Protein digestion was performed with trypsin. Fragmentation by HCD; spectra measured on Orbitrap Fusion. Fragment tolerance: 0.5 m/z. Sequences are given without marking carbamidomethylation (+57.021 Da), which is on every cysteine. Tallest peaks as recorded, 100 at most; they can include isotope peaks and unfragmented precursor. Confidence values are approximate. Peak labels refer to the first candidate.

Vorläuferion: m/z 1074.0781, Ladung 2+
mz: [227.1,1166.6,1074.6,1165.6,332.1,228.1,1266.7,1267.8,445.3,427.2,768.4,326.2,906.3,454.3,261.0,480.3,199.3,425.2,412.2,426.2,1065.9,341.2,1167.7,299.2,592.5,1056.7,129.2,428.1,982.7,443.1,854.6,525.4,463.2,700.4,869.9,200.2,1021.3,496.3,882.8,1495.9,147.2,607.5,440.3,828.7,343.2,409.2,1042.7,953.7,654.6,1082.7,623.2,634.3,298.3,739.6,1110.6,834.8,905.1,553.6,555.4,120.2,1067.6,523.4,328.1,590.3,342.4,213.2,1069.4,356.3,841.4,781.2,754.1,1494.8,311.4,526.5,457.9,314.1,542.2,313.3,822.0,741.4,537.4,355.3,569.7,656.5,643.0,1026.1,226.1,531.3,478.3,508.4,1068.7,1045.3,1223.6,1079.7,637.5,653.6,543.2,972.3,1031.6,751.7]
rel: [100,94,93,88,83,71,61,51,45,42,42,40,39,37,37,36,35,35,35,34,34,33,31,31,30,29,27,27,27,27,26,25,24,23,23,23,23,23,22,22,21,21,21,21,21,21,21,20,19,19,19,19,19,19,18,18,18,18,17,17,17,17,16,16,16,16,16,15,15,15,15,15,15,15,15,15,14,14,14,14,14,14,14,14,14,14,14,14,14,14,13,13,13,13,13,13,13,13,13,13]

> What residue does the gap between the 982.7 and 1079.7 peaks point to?
With a residue mass of 97.1, proline (P) matches the gap of 97.0.

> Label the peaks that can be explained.
147.2 → y(1) +K
261.0 → y(2) +N
332.1 → y(3) +A
445.3 → y(4) +L
1165.6 → y(10)
1266.7 → y(11) +T
1494.8 → y(13) +DI
227.1 → b(2) +IL
326.2 → b(3) +V
454.3 → b(4) +Q
525.4 → b(5) +A
768.4 → b(7) +QD
982.7 → b(9) +IT
1079.7 → b(10) +P
129.2 → y(1)-H2O
314.1 → y(3)-H2O
427.2 → y(4)-H2O
199.3 → a(2)
298.3 → a(3)
1267.8 → y(11) iso1

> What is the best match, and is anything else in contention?
- ILVQAQDITPTNNFFLANK: 0.99